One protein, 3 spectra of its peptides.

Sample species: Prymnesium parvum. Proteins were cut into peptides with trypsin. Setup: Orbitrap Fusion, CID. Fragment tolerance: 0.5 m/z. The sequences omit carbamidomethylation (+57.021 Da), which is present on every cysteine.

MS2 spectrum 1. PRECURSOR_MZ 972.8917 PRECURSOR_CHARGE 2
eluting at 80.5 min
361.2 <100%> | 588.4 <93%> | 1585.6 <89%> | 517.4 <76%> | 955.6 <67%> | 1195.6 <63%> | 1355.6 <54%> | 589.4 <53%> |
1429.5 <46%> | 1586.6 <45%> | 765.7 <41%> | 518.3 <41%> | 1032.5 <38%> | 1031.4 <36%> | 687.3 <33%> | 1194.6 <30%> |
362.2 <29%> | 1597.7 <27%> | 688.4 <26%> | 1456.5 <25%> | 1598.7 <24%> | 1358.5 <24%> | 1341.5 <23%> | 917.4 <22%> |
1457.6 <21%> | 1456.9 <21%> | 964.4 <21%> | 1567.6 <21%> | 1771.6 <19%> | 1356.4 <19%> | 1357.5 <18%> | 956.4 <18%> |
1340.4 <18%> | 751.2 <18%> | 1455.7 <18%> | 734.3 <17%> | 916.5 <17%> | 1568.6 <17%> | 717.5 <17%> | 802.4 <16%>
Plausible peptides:
1) ACEETCYDNDVAGVWR: confident, 99%
Interpreted peaks:
361.2 <100%> "y2+ or b3+" | 588.4 <93%> "y5+" | 1585.6 <89%> "none" | 517.4 <76%> "y4+" | 955.6 <67%> "none" | 1195.6 <63%> "none" | 1355.6 <54%> "none" | 589.4 <53%> "none" |
1429.5 <46%> "none" | 1586.6 <45%> "none" | 765.7 <41%> "none" | 518.3 <41%> "none" | 1032.5 <38%> "none" | 1031.4 <36%> "y9+" | 687.3 <33%> "y6+" | 1194.6 <30%> "y10+" |
362.2 <29%> "none" | 1597.7 <27%> "none" | 688.4 <26%> "none" | 1456.5 <25%> "none" | 1598.7 <24%> "none" | 1358.5 <24%> "none" | 1341.5 <23%> "none" | 917.4 <22%> "none" |
1457.6 <21%> "none" | 1456.9 <21%> "none" | 964.4 <21%> "none" | 1567.6 <21%> "b14-NH3+ or y13-NH3+" | 1771.6 <19%> "none" | 1356.4 <19%> "none" | 1357.5 <18%> "none" | 956.4 <18%> "none" |
1340.4 <18%> "b11-NH3+" | 751.2 <18%> "b6+" | 1455.7 <18%> "y12+" | 734.3 <17%> "b6-NH3+" | 916.5 <17%> "y8+" | 1568.6 <17%> "none" | 717.5 <17%> "none" | 802.4 <16%> "y7+"

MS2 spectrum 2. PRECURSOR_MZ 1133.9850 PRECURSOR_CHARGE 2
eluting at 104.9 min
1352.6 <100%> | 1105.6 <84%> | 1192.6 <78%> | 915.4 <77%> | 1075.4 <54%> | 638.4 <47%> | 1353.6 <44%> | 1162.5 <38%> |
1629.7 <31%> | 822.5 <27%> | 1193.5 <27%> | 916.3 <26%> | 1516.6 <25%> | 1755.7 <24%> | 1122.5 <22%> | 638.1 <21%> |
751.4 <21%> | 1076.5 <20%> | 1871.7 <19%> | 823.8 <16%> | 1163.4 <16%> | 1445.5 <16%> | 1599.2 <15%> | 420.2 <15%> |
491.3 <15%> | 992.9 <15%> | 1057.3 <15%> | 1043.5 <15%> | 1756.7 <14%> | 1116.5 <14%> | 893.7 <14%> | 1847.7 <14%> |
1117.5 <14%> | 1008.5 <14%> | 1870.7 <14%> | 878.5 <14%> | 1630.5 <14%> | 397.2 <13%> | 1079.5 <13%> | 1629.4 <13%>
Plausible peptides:
1) DPALDCGWCSPDAAIFADGTK: confident, 99%
Interpreted peaks:
1352.6 <100%> "y13+" | 1105.6 <84%> "y11+" | 1192.6 <78%> "y12+" | 915.4 <77%> "b8+" | 1075.4 <54%> "b9+" | 638.4 <47%> "y6+" | 1353.6 <44%> "y13+ iso1" | 1162.5 <38%> "b10+" |
1629.7 <31%> "b15+" | 822.5 <27%> "y8+" | 1193.5 <27%> "y12+ iso1" | 916.3 <26%> "b8+ iso1" | 1516.6 <25%> "b14+" | 1755.7 <24%> "y16+" | 1122.5 <22%> "none" | 638.1 <21%> "none" |
751.4 <21%> "y7+" | 1076.5 <20%> "b9+ iso1" | 1871.7 <19%> "y17+ iso1" | 823.8 <16%> "none" | 1163.4 <16%> "b10+ iso1" | 1445.5 <16%> "b13+" | 1599.2 <15%> "none" | 420.2 <15%> "y4+" |
491.3 <15%> "y5+" | 992.9 <15%> "none" | 1057.3 <15%> "b9-H2O+" | 1043.5 <15%> "none" | 1756.7 <14%> "y16+ iso1" | 1116.5 <14%> "none" | 893.7 <14%> "y9+" | 1847.7 <14%> "b17+" |
1117.5 <14%> "none" | 1008.5 <14%> "y10+" | 1870.7 <14%> "y17+" | 878.5 <14%> "y16++" | 1630.5 <14%> "b15+ iso1" | 397.2 <13%> "b4+" | 1079.5 <13%> "none" | 1629.4 <13%> "none"

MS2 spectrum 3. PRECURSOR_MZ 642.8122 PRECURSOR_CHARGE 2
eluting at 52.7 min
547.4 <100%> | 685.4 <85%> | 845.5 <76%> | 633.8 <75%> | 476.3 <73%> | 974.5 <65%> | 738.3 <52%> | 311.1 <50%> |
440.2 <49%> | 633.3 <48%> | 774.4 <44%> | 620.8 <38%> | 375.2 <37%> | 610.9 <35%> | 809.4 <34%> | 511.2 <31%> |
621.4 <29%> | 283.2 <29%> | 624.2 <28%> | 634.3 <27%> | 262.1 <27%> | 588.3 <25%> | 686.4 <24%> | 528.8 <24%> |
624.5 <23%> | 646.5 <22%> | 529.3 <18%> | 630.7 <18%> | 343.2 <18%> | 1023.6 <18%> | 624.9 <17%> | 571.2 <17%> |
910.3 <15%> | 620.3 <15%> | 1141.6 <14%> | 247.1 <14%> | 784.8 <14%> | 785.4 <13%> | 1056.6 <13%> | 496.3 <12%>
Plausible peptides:
1) M[Oxidation]YEAQVATLSR: confident, 99%
Interpreted peaks:
547.4 <100%> "y5+" | 685.4 <85%> "none" | 845.5 <76%> "y8+" | 633.8 <75%> "prec-H2O++" | 476.3 <73%> "y4+" | 974.5 <65%> "y9+" | 738.3 <52%> "b6+" | 311.1 <50%> "b2+" |
440.2 <49%> "b3+" | 633.3 <48%> "none" | 774.4 <44%> "y7+" | 620.8 <38%> "none" | 375.2 <37%> "y3+" | 610.9 <35%> "none" | 809.4 <34%> "b7+" | 511.2 <31%> "b4+" |
621.4 <29%> "none" | 283.2 <29%> "a2+" | 624.2 <28%> "none" | 634.3 <27%> "none" | 262.1 <27%> "y2+" | 588.3 <25%> "none" | 686.4 <24%> "none" | 528.8 <24%> "none" |
624.5 <23%> "none" | 646.5 <22%> "y6+" | 529.3 <18%> "y5-H2O+" | 630.7 <18%> "none" | 343.2 <18%> "none" | 1023.6 <18%> "b9+" | 624.9 <17%> "none" | 571.2 <17%> "none" |
910.3 <15%> "b8+" | 620.3 <15%> "none" | 1141.6 <14%> "none" | 247.1 <14%> "none" | 784.8 <14%> "none" | 785.4 <13%> "none" | 1056.6 <13%> "none" | 496.3 <12%> "none"

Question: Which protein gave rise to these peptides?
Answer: Uncharacterized protein (AB1Y20_002485, A0AB34JAR8).

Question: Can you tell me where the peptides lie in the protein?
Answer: DPALDCGWCSPDAAIFADGTK (34-54), MYEAQVATLSR (190-200), ACEETCYDNDVAGVWR (543-558).

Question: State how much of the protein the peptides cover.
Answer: The protein has 686 residues and they cover 48 of them (7%).